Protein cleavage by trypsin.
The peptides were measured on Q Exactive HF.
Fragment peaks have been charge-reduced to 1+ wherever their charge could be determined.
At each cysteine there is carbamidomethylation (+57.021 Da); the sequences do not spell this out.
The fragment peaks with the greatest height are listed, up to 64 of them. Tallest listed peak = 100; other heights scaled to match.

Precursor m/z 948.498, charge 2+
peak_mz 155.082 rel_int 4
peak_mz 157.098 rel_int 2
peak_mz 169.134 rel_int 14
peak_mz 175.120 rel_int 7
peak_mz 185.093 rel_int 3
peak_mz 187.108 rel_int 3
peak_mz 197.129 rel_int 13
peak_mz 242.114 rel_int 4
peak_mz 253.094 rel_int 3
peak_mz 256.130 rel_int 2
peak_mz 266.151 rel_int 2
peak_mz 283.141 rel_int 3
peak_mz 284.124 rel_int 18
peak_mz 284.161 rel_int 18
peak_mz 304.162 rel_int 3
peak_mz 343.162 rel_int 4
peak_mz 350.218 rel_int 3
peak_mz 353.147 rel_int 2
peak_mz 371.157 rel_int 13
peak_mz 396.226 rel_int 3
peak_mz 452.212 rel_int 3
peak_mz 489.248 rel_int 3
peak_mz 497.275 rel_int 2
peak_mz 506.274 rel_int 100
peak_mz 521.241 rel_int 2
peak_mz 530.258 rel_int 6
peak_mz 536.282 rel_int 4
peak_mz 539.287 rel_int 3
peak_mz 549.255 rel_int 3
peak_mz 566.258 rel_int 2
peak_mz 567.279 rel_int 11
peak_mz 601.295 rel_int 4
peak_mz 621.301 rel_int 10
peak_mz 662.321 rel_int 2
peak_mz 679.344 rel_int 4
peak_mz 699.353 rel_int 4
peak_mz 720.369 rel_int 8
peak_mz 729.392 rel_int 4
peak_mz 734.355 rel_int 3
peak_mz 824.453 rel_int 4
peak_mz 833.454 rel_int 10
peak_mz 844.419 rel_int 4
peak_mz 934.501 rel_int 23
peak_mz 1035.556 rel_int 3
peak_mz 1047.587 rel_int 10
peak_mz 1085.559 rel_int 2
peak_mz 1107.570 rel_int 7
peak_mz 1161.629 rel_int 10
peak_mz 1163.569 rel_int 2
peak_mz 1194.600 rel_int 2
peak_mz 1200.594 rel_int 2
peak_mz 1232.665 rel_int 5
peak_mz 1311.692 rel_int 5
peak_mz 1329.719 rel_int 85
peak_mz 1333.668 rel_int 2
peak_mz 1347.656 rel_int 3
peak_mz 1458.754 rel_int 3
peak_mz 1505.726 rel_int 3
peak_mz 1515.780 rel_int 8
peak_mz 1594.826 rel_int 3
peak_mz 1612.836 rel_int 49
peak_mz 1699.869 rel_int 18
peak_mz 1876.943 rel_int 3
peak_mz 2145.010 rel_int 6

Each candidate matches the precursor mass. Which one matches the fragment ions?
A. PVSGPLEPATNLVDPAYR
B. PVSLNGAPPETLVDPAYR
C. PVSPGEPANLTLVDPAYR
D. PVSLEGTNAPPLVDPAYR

Candidate C. Matched fragment ions of the b and y series: 10 for A, 10 for B, 17 for C and 9 for D.

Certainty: 99%
Peak assignments: 155.082 (internal-PG), 157.098 (internal-SP-CO), 169.134 (a2), 175.120 (y1), 185.093 (internal-SP), 187.108 (internal-VS), 197.129 (b2), 242.114 (internal-SPG), 266.151 (b3-H2O), 283.141 (internal-PAN), 284.124 (internal-PGE), 284.161 (b3), 371.157 (internal-SPGE), 396.226 (internal-PANL), 452.212 (internal-PGEPA), 489.248 (y4-NH3), 497.275 (internal-PANLT), 506.274 (y4), 539.287 (a6), 566.258 (internal-PGEPAN), 567.279 (b6), 621.301 (y5), 720.369 (y6), 833.454 (y7), 934.501 (y8), 1047.587 (y9), 1161.629 (y10), 1232.665 (y11), 1329.719 (y12), 1458.754 (y13), 1515.780 (y14), 1594.826 (y15-H2O), 1612.836 (y15), 1699.869 (y16)